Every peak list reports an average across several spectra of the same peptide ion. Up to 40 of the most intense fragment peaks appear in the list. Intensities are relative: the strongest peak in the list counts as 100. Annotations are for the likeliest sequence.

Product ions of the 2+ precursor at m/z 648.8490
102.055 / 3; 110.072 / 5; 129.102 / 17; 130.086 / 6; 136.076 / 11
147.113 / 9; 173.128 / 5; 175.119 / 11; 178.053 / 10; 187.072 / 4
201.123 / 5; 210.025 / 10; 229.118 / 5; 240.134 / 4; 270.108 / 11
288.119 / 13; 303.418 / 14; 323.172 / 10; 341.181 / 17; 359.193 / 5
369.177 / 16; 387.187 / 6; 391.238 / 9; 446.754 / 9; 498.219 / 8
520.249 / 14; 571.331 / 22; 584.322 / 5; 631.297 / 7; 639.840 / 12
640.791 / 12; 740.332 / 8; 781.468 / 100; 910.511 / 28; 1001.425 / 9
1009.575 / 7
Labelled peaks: 175.119 -> y1 +R, 571.331 -> y5, 781.468 -> y7 +PL, 391.238 -> y7++, 910.511 -> y8 +E, 1009.575 -> y9 +V, 584.322 -> y11++ +GT, 187.072 -> b2 +EG, 288.119 -> b3 +T, 387.187 -> b4 +V, 446.754 -> y8-H2O++, 270.108 -> b3-H2O, 369.177 -> b4-H2O, 498.219 -> b5-H2O, 102.055 -> a1, 359.193 -> a4, 639.840 -> precursor-H2O++, 173.128 -> TV-CO internal, 201.123 -> TV internal, 229.118 -> VE internal
Best candidate: EGTVEPLPNGKR [99%]
Modifications: none
Backbone bonds with an ion: 7 of 11
Organism: Escherichia coli
Residues whose order the peaks leave open: P6-L7, P8-K11

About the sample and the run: The sample under study is from Escherichia coli. Ions fragmented via HCD.